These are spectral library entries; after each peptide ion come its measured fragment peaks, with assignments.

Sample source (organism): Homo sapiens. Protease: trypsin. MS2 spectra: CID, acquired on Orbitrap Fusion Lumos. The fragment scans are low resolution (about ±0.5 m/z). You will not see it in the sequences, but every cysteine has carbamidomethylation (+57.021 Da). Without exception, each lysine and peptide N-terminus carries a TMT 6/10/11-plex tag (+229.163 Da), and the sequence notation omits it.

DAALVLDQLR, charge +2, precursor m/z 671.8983
230.20 (int. 710),
273.29 (int. 380),
329.25 (int. 599),
343.21 (int. 419),
345.18 (int. 1908) b1,
357.11 (int. 482),
376.28 (int. 1135),
381.28 (int. 518),
388.22 (int. 412) a2,
398.29 (int. 974) b2-H2O or y3-H2O,
399.30 (int. 392),
416.31 (int. 7095) y3 or b2,
428.35 (int. 405),
442.33 (int. 376),
447.26 (int. 497),
487.33 (int. 1626) b3,
489.46 (int. 398),
490.40 (int. 334),
505.40 (int. 340),
514.28 (int. 391) y4-NH3,
518.31 (int. 480),
523.27 (int. 327),
531.42 (int. 731) y4,
550.92 (int. 416),
563.57 (int. 329),
585.45 (int. 347),
588.55 (int. 619),
592.11 (int. 471),
593.18 (int. 344),
596.13 (int. 393),
597.26 (int. 469),
600.37 (int. 3384) b4,
604.57 (int. 378),
621.00 (int. 2080),
621.99 (int. 809),
627.29 (int. 530),
630.00 (int. 415),
631.56 (int. 670),
633.62 (int. 399),
636.34 (int. 431),
637.44 (int. 353),
639.32 (int. 6440),
640.03 (int. 806),
641.56 (int. 441),
644.38 (int. 1235) y5,
645.24 (int. 750),
645.86 (int. 342),
647.97 (int. 461),
649.09 (int. 469),
650.13 (int. 373),
650.93 (int. 726),
651.91 (int. 512),
654.17 (int. 643),
655.51 (int. 536),
656.84 (int. 2852),
660.23 (int. 782),
661.14 (int. 638),
662.90 (int. 2050) p-H2O++,
685.22 (int. 356),
699.51 (int. 3945) b5,
713.54 (int. 335),
717.46 (int. 733),
718.44 (int. 470),
723.04 (int. 475),
737.63 (int. 562),
738.71 (int. 549),
739.52 (int. 421),
743.48 (int. 1235) y6,
745.87 (int. 507),
747.02 (int. 587),
747.98 (int. 1274),
749.04 (int. 412),
770.57 (int. 504),
780.74 (int. 340),
785.26 (int. 400),
787.29 (int. 1571),
788.35 (int. 351),
812.56 (int. 1731) b6,
819.97 (int. 604),
826.36 (int. 340),
836.64 (int. 327),
853.63 (int. 558),
856.57 (int. 1251) y7,
861.86 (int. 384),
915.63 (int. 875),
920.52 (int. 450),
927.61 (int. 10000) y8,
928.71 (int. 350) y8 13C,
970.91 (int. 390),
998.68 (int. 2069) y9,
1000.01 (int. 460),
1014.58 (int. 331),
1055.75 (int. 833) b8,
1113.70 (int. 765),
1168.77 (int. 1008) b9,
1184.74 (int. 1224),
1185.74 (int. 1407),
1186.71 (int. 791),
1187.79 (int. 1049),
1188.66 (int. 887)
Reliability: almost certain

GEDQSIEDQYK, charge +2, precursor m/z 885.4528
287.28 (int. 210) b1,
376.28 (int. 1390) y1,
388.28 (int. 486) a2,
416.27 (int. 839) b2,
433.34 (int. 160),
434.21 (int. 246),
459.32 (int. 331),
530.46 (int. 273),
531.29 (int. 6582) b3,
532.23 (int. 268) b3 13C,
539.32 (int. 1059) y2,
563.74 (int. 212),
628.20 (int. 1219),
631.41 (int. 149),
643.45 (int. 150),
649.45 (int. 707) y3-H2O,
650.48 (int. 1725) y3-NH3,
659.45 (int. 977) b4,
666.70 (int. 291),
667.50 (int. 7856) y3,
668.79 (int. 137),
671.36 (int. 4309),
677.27 (int. 130),
705.28 (int. 139),
712.27 (int. 327),
718.33 (int. 256),
721.36 (int. 163),
728.44 (int. 238) b5-H2O,
746.44 (int. 994) b5,
764.54 (int. 169),
765.45 (int. 168),
770.97 (int. 132),
776.72 (int. 646),
782.50 (int. 2426) y4,
804.58 (int. 169),
806.76 (int. 544),
807.72 (int. 238),
808.45 (int. 403),
821.43 (int. 317),
831.56 (int. 456) a6,
833.92 (int. 442),
836.51 (int. 326),
841.51 (int. 435) b6-H2O,
845.56 (int. 270),
847.35 (int. 127),
852.86 (int. 310),
853.53 (int. 304),
855.08 (int. 374),
859.50 (int. 1364) b6,
860.53 (int. 229) b6 13C,
862.43 (int. 180),
865.33 (int. 153),
867.38 (int. 3032),
868.19 (int. 311),
870.64 (int. 216),
876.70 (int. 1943) p-H2O++,
893.55 (int. 219) y5-H2O,
911.57 (int. 1475) y5,
960.45 (int. 202),
962.59 (int. 269),
967.32 (int. 144),
988.57 (int. 2107) b7,
1005.50 (int. 126),
1006.55 (int. 202) y6-H2O,
1020.04 (int. 436),
1024.66 (int. 668) y6,
1084.50 (int. 610),
1085.74 (int. 415),
1102.34 (int. 263),
1103.64 (int. 10000) b8,
1104.72 (int. 431) b8 13C,
1111.76 (int. 1085) y7,
1148.70 (int. 390),
1203.73 (int. 136),
1206.12 (int. 247),
1221.72 (int. 1284) y8-H2O,
1222.68 (int. 3020) y8-NH3,
1223.69 (int. 156) y8-NH3 13C,
1231.67 (int. 1072) b9,
1232.51 (int. 143) b9 13C,
1239.75 (int. 4265) y8,
1240.75 (int. 343) y8 13C,
1336.80 (int. 281) y9-H2O,
1337.71 (int. 135),
1354.79 (int. 827) y9,
1366.68 (int. 237) a10,
1394.73 (int. 1265) b10,
1399.59 (int. 182),
1400.57 (int. 246),
1412.65 (int. 467),
1483.75 (int. 296) y10,
1540.85 (int. 1025),
1594.84 (int. 446),
1595.89 (int. 254),
1597.83 (int. 358),
1611.84 (int. 1670),
1612.82 (int. 1779),
1613.81 (int. 986),
1614.88 (int. 1385),
1615.90 (int. 1127)
Reliability: almost certain

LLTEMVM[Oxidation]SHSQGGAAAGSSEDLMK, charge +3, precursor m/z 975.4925
376.35 (int. 868) y1,
507.33 (int. 526) y2,
572.42 (int. 382),
620.37 (int. 829) y3,
621.41 (int. 434) y3 13C,
630.63 (int. 577),
687.79 (int. 460),
688.42 (int. 530),
720.12 (int. 445),
735.38 (int. 743),
736.52 (int. 370),
743.09 (int. 512),
743.93 (int. 462),
748.56 (int. 501),
751.02 (int. 700),
752.31 (int. 693),
772.41 (int. 394),
777.17 (int. 434),
780.82 (int. 726),
801.36 (int. 624),
809.20 (int. 826) b13++,
812.16 (int. 781),
812.93 (int. 676),
817.60 (int. 784) b5,
825.70 (int. 462),
830.63 (int. 914),
836.80 (int. 932),
844.75 (int. 2241) b14++,
845.82 (int. 376),
848.22 (int. 1022),
864.54 (int. 487) y5,
871.53 (int. 930),
872.48 (int. 507),
880.18 (int. 3005) b15++,
881.57 (int. 945),
884.07 (int. 391),
885.37 (int. 935),
888.20 (int. 894) y16++,
896.44 (int. 424),
903.05 (int. 351),
907.35 (int. 1210),
908.05 (int. 517),
911.76 (int. 494),
915.30 (int. 701),
915.91 (int. 1225) b16++,
916.67 (int. 1176),
927.56 (int. 406),
931.69 (int. 883) y17++,
935.75 (int. 480),
942.64 (int. 628),
943.84 (int. 944),
944.59 (int. 751),
945.75 (int. 637),
946.73 (int. 530),
948.60 (int. 2113),
949.41 (int. 354),
951.80 (int. 2045),
954.62 (int. 10000),
955.78 (int. 1040),
957.97 (int. 552),
963.97 (int. 1489),
1005.40 (int. 370),
1012.55 (int. 967),
1022.64 (int. 511),
1038.67 (int. 465) y7,
1039.55 (int. 392) y7 13C,
1046.70 (int. 352),
1054.69 (int. 356) y19++,
1055.47 (int. 414),
1063.68 (int. 453) b7,
1064.40 (int. 369),
1095.64 (int. 2832) y8,
1096.57 (int. 1261) y8 13C,
1111.52 (int. 438),
1112.46 (int. 468),
1121.38 (int. 398),
1144.82 (int. 374),
1150.71 (int. 449) b8,
1153.46 (int. 1476) b21++,
1166.68 (int. 2081) y9,
1167.63 (int. 1165) y9 13C,
1210.09 (int. 868),
1235.58 (int. 369),
1237.70 (int. 1522) y10,
1238.65 (int. 782) y10 13C,
1243.59 (int. 505),
1254.58 (int. 550),
1266.65 (int. 354),
1272.57 (int. 510),
1275.71 (int. 975),
1291.96 (int. 465),
1308.84 (int. 350) y11,
1327.78 (int. 404),
1365.58 (int. 391),
1366.75 (int. 374),
1384.30 (int. 819),
1385.96 (int. 462),
1422.69 (int. 747) y13,
1423.80 (int. 958),
1622.70 (int. 465)
Reliability: highly likely

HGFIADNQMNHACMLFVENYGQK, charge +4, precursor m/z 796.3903
362.82 (int. 140),
376.29 (int. 1242) y1,
377.23 (int. 143) y1 13C,
393.68 (int. 102),
420.03 (int. 243) y5++,
475.61 (int. 134),
487.35 (int. 130),
504.40 (int. 891) y2,
505.45 (int. 169) y2 13C,
525.32 (int. 114),
533.93 (int. 123),
543.39 (int. 125),
544.38 (int. 322) y3-NH3,
560.45 (int. 124),
561.39 (int. 3630) y3,
562.41 (int. 709) y3 13C,
576.16 (int. 149),
589.72 (int. 166),
599.07 (int. 103),
619.80 (int. 402),
648.35 (int. 145),
657.57 (int. 1045) b15+++,
697.31 (int. 153),
706.65 (int. 1461) b16+++,
724.48 (int. 689) y4,
725.49 (int. 170) y4 13C,
739.22 (int. 212),
739.84 (int. 734),
748.62 (int. 105),
760.52 (int. 149),
766.25 (int. 334),
782.83 (int. 528),
785.01 (int. 124),
787.96 (int. 690),
804.45 (int. 121),
820.76 (int. 808) b19+++,
821.46 (int. 317) y5-NH3,
822.40 (int. 104) y5-NH3 13C,
838.56 (int. 571) y5,
839.57 (int. 265) y5 13C,
860.16 (int. 146),
863.74 (int. 352) b13++,
865.86 (int. 354),
869.23 (int. 229),
870.66 (int. 106),
875.15 (int. 10000) b20+++,
879.25 (int. 109),
888.45 (int. 1312),
894.17 (int. 1242) b21+++,
899.90 (int. 148),
929.25 (int. 1015) b14++,
930.05 (int. 148),
931.13 (int. 598),
936.83 (int. 1632) b22+++,
937.51 (int. 101),
950.55 (int. 252) y6-NH3,
951.53 (int. 186) y6-NH3 13C,
967.57 (int. 347),
968.59 (int. 190),
985.45 (int. 1005) b15++,
986.11 (int. 2338),
1059.43 (int. 3013) b16++,
1060.53 (int. 147),
1108.91 (int. 1962) b17++,
1109.67 (int. 378),
1173.51 (int. 1183) b18++,
1182.09 (int. 127),
1230.49 (int. 689),
1231.19 (int. 162)
Reliability: almost certain